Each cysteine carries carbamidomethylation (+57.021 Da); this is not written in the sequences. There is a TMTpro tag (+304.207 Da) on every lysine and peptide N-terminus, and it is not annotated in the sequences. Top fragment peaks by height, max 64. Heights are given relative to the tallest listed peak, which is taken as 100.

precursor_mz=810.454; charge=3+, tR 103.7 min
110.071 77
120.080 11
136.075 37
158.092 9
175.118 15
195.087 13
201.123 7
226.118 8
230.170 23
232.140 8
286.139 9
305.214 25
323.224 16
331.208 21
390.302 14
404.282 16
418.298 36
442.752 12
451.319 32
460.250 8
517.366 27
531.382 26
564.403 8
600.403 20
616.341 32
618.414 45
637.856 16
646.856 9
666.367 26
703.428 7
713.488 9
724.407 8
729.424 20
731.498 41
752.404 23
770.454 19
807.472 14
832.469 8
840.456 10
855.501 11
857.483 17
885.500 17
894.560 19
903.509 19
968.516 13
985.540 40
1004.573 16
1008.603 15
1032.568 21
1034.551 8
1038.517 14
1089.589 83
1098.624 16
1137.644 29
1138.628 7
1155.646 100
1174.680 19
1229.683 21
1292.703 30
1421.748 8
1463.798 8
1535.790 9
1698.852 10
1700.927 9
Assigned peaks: y11 at 1155.646, imm H at 110.071, b3 at 618.414, b4 at 731.498, y9 at 985.540, imm Y at 136.075, b1 at 418.298, y6 at 616.341, y12 at 1292.703, b7 at 1137.644, b9++ at 666.367, b2 at 531.382, cleaved tag at 305.214, y3 at 331.208, y7 at 729.424, b3-H2O at 600.403, b5 at 894.560, y8 at 857.483, y10 at 1098.624, b8++ at 637.856, b6 at 1008.603, y1 at 175.118, a1 at 390.302, y9-NH3 at 968.516, int HG at 195.087, y8-NH3 at 840.456, y15 at 1698.852, int GVE at 286.139, b4-H2O at 713.488, b12 at 1700.927, y14 at 1535.790, y1-NH3 at 158.092, y12++ at 646.856, y13 at 1421.748, y4 at 460.250, y2 at 232.140, y11-NH3 at 1138.628, int LS at 201.123
Putative IDs:
#1 LLSLYNEHGIQQLGVEVGR	99%
Modified residues: only the fixed ones
Elemental formula: C102[13C]7H178N28[15N]2O32
Share of listed intensity explained: 65%
Precursor neutral mass: 2428.340 Da
Specificity: one end was not made by the enzyme
Order not fixed by the main ion series: G14-V15

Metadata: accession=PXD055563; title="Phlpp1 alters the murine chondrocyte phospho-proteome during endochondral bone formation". Sample source (organism): Mus musculus. Sample conditions: material: chondrocytes; extract: total protein (unenriched); fraction: 02. The protease used was trypsin. Measurements were performed with Orbitrap Fusion Lumos as the instrument.